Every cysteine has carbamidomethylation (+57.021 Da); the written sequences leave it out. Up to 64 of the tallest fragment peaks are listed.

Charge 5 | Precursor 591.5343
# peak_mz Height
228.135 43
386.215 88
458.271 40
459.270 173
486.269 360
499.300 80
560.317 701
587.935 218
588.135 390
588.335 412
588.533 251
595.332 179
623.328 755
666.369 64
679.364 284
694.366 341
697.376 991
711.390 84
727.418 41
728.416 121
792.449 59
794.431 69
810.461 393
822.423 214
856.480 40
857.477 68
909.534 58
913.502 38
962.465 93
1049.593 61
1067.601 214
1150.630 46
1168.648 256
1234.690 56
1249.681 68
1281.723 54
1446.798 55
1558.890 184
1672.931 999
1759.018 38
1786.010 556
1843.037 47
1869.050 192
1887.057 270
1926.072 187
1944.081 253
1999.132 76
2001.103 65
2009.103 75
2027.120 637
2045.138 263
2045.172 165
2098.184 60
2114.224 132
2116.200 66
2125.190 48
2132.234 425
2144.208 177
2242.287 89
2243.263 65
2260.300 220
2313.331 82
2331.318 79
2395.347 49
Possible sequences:
#1 RLSEHAQSALRPVINLTGTVLHTNLGR - 99%
Modifications: none
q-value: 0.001
Protein's organism: Enterobacter cloacae
Order taken from the database: R1-E4, S8-R11, P12-I14, N24-R27
Identified fragments: y4 at 459.270, y5 at 560.317, y6 at 697.376, y7 at 810.461, y8 at 909.534, y10 at 1067.601, y11 at 1168.648, y12 at 1281.723, y20 at 2132.234, y21 at 2260.300, y22 at 2331.318, y23^2 at 1234.690, b4 at 486.269, b5 at 623.328, b6 at 694.366, b7 at 822.423, b11 at 1249.681, b14 at 1558.890, b15 at 1672.931, b16 at 1786.010, b17 at 1887.057, b18 at 1944.081, b19 at 2045.138, b20 at 2144.208, y6-18 at 679.364, y7-18 at 792.449, y10-18 at 1049.593, y11-18 at 1150.630, y20-18 at 2114.224, y21-18 at 2242.287, y21-17 at 2243.263, y22-18 at 2313.331, b17-18 at 1869.050, b18-18 at 1926.072, b19-18 at 2027.120, a4 at 458.271, a5 at 595.332, a6 at 666.369, a7 at 794.431, a20 at 2116.200, parent-18^5 at 587.935, parent-17^5 at 588.135, internal IN at 228.135, parent-17^5 M+1 at 588.335, parent-17^5 M+2 at 588.533

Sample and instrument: Organism of origin: Enterobacter cloacae. The digestion used trypsin. The instrument was Q Exactive Plus. Fragment m/z values are singly charged equivalents where a charge could be assigned, and as recorded otherwise.